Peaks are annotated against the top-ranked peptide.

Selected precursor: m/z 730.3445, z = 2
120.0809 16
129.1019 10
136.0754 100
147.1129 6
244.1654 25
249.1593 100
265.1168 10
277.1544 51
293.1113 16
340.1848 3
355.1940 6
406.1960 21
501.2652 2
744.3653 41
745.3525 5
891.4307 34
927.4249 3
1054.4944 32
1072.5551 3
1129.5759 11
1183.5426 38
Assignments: y1 147.11; y2 244.17; y4 501.27; y6 744.37; y7 891.43; y8 1054.49; y9 1183.54; b2 277.15; b3 406.20; y1-H2O 129.10; y3-NH3 355.19; a2 249.16; internal YE-CO 265.12; internal YE 293.11; imm F 120.08; imm Y 136.08
Match: LYEYFGWEQPK [almost certain, 99%]
Modified residues: none
Monoisotopic mass: 1458.6820 Da
Precursor mass error: -5.1 ppm
Bonds covered: 7 of 10
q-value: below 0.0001
Protein match: Glutamate--tRNA ligase (gltX, Q88LF6)
Species: Pseudomonas putida
Residues whose order the peaks leave open: L1-Y2, G6-W7, E8-Q9

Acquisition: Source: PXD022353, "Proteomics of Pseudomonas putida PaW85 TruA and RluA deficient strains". Sample: Pseudomonas putida KT2440. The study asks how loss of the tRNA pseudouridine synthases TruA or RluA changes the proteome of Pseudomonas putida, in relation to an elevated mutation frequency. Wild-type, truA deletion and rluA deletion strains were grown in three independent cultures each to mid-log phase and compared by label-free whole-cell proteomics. Experimental condition: strain: PaW85 (KT2440 isogenic); material: whole cells; genotype: truA deletion; medium: M9 glucose + casamino acids; time: mid-log phase. Cleavage enzyme: trypsin. Mass spectrometer: LTQ Orbitrap XL.